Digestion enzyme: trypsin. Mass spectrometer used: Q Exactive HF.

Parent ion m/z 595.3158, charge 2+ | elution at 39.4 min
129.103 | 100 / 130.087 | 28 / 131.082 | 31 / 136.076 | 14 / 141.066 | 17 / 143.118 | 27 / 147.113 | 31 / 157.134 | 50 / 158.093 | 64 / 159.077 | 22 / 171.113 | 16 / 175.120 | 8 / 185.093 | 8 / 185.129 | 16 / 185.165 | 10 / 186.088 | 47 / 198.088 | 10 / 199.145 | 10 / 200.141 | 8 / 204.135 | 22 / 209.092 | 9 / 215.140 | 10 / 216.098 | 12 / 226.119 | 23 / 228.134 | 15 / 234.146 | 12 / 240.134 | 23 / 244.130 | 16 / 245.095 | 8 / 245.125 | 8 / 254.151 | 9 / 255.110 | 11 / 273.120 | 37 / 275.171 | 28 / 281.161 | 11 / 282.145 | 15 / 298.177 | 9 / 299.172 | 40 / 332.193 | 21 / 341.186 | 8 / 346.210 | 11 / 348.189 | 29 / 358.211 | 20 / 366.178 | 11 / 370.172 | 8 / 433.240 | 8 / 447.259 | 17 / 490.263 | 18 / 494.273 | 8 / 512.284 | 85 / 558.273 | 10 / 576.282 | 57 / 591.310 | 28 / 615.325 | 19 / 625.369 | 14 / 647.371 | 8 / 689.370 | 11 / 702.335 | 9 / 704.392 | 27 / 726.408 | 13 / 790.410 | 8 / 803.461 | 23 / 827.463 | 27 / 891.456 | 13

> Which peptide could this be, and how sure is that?
NALTTLPM[+15.9949]GGAK (prob. 99%)

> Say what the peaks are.
y1-H2O = 129.10; y1-NH3 = 130.09; y1 = 147.11; a2 = 158.09; b2 = 186.09; y2-H2O = 200.14; y3 = 275.17; b3-H2O = 281.16; b3-NH3 = 282.15; b3 = 299.17; y4 = 332.19; y6-CH4SO = 512.28; y6 = 576.28; y7-CH4SO = 625.37; y7 = 689.37; y8 = 790.41; y9-CH4SO = 827.46; y9 = 891.46
Apparently also in the isolation window: SAGGIVLTGSAAGK (2+), giving b2 = 159.08; y2 = 204.14; b3 = 216.10; b4 = 273.12; y4 = 346.21; y5 = 433.24; y6 = 490.26; y7 = 591.31; y8 = 704.39; y9 = 803.46